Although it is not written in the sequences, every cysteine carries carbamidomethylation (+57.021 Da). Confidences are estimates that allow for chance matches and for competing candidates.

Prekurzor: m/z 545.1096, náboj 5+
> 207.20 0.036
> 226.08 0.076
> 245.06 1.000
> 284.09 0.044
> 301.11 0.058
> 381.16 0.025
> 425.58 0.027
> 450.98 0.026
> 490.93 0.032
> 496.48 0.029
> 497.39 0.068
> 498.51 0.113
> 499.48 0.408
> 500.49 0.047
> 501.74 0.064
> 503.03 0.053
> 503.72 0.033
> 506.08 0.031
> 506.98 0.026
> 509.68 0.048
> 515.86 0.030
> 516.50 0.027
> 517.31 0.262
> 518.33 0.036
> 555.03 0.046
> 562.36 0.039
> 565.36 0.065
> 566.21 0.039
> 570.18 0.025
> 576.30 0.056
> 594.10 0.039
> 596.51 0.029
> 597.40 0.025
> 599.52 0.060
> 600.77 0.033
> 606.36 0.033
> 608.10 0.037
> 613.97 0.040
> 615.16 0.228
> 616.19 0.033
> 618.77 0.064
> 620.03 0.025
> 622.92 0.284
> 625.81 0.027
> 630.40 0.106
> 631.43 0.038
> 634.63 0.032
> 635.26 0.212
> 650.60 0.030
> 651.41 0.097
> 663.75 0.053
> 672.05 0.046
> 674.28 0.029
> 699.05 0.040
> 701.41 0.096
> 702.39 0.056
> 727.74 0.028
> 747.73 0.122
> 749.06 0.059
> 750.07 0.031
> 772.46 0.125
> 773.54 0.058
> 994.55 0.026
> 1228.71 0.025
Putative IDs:
1. AYNKARPQTVVPKAAEPKAALNRVE, 99%
Mass error: +1.1 ppm | Bond coverage: 7 of 24 | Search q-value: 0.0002 | Source protein: Probable pyruvate decarboxylase Pdc101 (pdc101, Q92345) | Location: 351-375 | Species: Schizosaccharomyces pombe | Order not fixed by the main ion series: A1-V11, K13-E16, P17-K18, N22-E25
Annotation:
207.20	a2
499.48	y9²⁺
517.31	y4
518.33	y4 isotope
615.16	b11²⁺
630.40	y5
631.43	y5 isotope
635.26	y12²⁺ or y18-H2O³⁺
699.05	y13²⁺
701.41	y6
702.39	y6 isotope
747.73	y14²⁺
772.46	y7
773.54	y7 isotope
1228.71	b11

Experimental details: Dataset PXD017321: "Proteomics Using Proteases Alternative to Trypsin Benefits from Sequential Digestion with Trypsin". This one is from Schizosaccharomyces pombe OY26. The sample: strain: oy26; material: whole cell lysate; extract: in-gel digest with GluC. Digest: Glu-C. Instrument: LTQ Orbitrap Elite, CID. Fragment m/z values are accurate only to about 0.5.